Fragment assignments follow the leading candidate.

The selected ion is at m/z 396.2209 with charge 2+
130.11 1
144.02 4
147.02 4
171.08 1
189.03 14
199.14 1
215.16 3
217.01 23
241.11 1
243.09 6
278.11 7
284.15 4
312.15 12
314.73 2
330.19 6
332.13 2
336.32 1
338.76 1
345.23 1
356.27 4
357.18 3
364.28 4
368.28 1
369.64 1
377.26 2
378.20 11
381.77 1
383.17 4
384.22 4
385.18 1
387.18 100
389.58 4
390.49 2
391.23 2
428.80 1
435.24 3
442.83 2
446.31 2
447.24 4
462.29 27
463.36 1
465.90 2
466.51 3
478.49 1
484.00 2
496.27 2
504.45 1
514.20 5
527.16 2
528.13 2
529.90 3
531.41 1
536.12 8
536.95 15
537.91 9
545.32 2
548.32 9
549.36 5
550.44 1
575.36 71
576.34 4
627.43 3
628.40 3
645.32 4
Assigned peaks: 147.02 = y1, 278.11 = y2, 391.23 = y3, 462.29 = y4, 575.36 = y5, 217.01 = b2, 330.19 = b3, 514.20 = b5, 645.32 = b6, 312.15 = b3-H2O, 383.17 = b4-H2O, 189.03 = a2, 387.18 = precursor-H2O²⁺, 463.36 = y4+i, 576.34 = y5+i
Best candidate: DTLAIMK
How sure: 0.99
Next best: none found
Modified residues: none; Chemical formula: C34H62N8O11S; Calculated monoisotopic mass: 790.4259 Da; Mass error: +1.7 ppm; Explained intensity: 65%; Bond coverage: 5 of 6; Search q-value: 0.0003; Neutral mass: 790.427 Da; Order taken from the database: D1-T2

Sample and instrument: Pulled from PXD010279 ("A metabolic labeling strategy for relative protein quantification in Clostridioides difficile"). The sample was prepared from Clostridioides difficile 630. Sample conditions: strain: 630Δerm; material: cells; extract: cytosolic protein fraction; medium: brain heart infusion (BHI) complex medium; time: late exponential phase; internal standard: 15N-labelled cells grown on 15N-CDCM. Digestion of the proteins employed trypsin. The fragmentation method was CID, and the measurements were made on LTQ Orbitrap Velos. MS2 resolution: low (0.5 m/z tolerance).